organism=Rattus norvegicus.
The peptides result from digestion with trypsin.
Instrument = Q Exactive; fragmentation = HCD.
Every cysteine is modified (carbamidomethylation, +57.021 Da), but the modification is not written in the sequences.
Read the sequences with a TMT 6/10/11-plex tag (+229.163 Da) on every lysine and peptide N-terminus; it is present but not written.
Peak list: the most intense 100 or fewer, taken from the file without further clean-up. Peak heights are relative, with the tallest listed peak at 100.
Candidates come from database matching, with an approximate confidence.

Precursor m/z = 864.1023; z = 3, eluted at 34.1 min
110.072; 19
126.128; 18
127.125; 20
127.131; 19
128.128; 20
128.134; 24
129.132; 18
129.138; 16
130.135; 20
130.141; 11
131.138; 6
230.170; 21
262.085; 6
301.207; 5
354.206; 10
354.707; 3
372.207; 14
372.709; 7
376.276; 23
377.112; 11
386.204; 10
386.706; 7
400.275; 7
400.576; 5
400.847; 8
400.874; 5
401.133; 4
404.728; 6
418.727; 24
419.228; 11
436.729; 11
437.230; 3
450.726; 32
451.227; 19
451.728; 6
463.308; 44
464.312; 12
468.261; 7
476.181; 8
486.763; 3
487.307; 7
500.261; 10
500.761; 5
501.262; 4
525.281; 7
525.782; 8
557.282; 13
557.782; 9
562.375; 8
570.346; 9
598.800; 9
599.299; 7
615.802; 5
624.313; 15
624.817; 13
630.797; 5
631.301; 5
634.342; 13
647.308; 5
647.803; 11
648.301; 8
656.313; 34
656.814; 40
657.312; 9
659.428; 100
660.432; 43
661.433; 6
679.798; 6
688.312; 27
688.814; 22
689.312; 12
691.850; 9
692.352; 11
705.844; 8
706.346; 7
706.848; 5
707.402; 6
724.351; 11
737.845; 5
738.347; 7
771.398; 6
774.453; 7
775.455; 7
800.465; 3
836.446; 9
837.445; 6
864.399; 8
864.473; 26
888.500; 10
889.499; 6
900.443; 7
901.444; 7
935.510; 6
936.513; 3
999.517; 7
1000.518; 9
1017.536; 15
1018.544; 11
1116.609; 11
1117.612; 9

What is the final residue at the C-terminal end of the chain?
The residue is lysine (K).

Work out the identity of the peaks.
376.276 → y_1
463.308 → y_2
562.375 → y_3
659.428 → y_4
774.453 → y_5
888.500 → y_6
1017.536 → y_7
1116.609 → y_8
301.207 → b_1
400.275 → b_2
487.307 → b_3
634.342 → b_4
771.398 → b_5
386.204 → b_5^2
900.443 → b_6
450.726 → b_6^2
999.517 → b_7
500.261 → b_7^2
557.282 → b_8^2
630.797 → b_9^2
688.312 → b_10^2
737.845 → b_11^2
1000.518 → y_7-17
570.346 → b_4-64
707.402 → b_5-64
836.446 → b_6-64
935.510 → b_7-64
679.798 → b_10-17^2
262.085 → NM[Oxidation] internal
377.112 → NM[Oxidation]D internal
476.181 → VNM[Oxidation]D internal
110.072 → imm H
230.170 → intact tag
126.128 → reporter
127.125 → reporter
127.131 → reporter
128.128 → reporter
128.134 → reporter
129.132 → reporter
129.138 → reporter
130.135 → reporter
130.141 → reporter
131.138 → reporter
386.706 → b_5^2+i
451.227 → b_6^2+i
451.728 → b_6^2+2i
464.312 → y_2+i
500.761 → b_7^2+i
501.262 → b_7^2+2i
557.782 → b_8^2+i
631.301 → b_9^2+i
660.432 → y_4+i
661.433 → y_4+2i
688.814 → b_10^2+i
689.312 → b_10^2+2i
738.347 → b_11^2+i
775.455 → y_5+i
837.445 → b_6-64+i
889.499 → y_6+i
901.444 → b_6+i
936.513 → b_7-64+i
1018.544 → y_7+i
1117.612 → y_8+i

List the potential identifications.
AVSM[Oxidation]HEVNM[Oxidation]DVVENDPVSK (99%)

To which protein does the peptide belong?
Sodium/calcium exchanger 1 (Slc8a1, Q01728), residues 387 to 405.

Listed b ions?
b1, b2, b3, b4, b5, b6, b7, b8, b9, b10 and b11.

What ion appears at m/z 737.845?
You are looking at b_11^2 at m/z 737.845, which corresponds to the first 11 residues (AVSMHEVNMDV), charge 2+.